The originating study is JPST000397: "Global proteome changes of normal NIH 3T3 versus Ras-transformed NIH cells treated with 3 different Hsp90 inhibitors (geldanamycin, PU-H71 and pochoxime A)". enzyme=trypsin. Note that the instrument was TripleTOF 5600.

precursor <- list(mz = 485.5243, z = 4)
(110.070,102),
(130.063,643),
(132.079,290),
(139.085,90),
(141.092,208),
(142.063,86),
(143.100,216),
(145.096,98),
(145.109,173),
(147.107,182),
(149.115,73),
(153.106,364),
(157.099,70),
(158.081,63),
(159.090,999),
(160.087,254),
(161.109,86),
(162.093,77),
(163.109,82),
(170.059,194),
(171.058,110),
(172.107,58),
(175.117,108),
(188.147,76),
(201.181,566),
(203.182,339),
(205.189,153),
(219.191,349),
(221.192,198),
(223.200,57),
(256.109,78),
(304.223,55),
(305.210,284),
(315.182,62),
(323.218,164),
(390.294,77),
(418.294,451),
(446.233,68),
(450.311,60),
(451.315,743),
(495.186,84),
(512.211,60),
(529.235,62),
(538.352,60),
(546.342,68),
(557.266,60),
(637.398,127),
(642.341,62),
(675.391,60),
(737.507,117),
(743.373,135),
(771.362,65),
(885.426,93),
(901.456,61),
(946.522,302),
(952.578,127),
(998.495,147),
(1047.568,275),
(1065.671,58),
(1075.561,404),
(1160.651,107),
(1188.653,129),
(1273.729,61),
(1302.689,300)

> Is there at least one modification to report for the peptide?
Modified: yes (an iTRAQ 8-plex tag on the N-terminus and an iTRAQ 8-plex tag on K10).

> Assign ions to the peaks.
451.32,y1
637.40,y2
418.29,b1
675.39,b3
946.52,b5
1075.56,b6
1188.65,b7
1302.69,b8
1047.57,a6
1160.65,a7
529.24,int(QERD)
159.09,immonium W
305.21,cleaved tag

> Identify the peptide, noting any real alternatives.
(+304.21)-IQERDELNWK(+304.21) [0.99]

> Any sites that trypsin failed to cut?
Total missed: 1 (after R4).